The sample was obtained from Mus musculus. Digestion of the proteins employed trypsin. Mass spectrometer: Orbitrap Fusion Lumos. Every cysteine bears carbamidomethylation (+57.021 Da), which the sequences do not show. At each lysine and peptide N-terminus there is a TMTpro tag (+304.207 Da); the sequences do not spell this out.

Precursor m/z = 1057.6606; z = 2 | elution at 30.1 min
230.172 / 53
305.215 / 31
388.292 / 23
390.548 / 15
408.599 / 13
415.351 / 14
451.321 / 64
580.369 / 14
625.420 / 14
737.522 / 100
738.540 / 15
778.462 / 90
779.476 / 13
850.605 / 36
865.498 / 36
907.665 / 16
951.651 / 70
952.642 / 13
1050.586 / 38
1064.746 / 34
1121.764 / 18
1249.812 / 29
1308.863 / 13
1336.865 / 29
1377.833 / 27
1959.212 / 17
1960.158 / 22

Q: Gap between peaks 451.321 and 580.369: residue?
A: The interval measures 129.048 and matches glutamate (E), residue mass 129.043.

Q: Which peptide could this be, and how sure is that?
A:
- KITIGQSPTEK, 99%

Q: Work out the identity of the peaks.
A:
mz,ion
737.522,b1
778.462,y4
951.651,b3
451.321,y1
1050.586,y7
850.605,b2
865.498,y5
1064.746,b4
305.215,whole tag
1336.865,b7
1249.812,b6
1121.764,b5
580.369,y2
625.420,b6++
1308.863,a7

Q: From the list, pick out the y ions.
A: y1, y2, y4, y5 and y7.

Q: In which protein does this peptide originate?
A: C-1-tetrahydrofolate synthase, cytoplasmic (Mthfd1, Q922D8), residues 543 to 553.

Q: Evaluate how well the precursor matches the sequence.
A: With a calculated m/z of 1057.6537, the error comes to +6.5 ppm.

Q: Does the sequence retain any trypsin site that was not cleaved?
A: Total missed: 1 (after K1).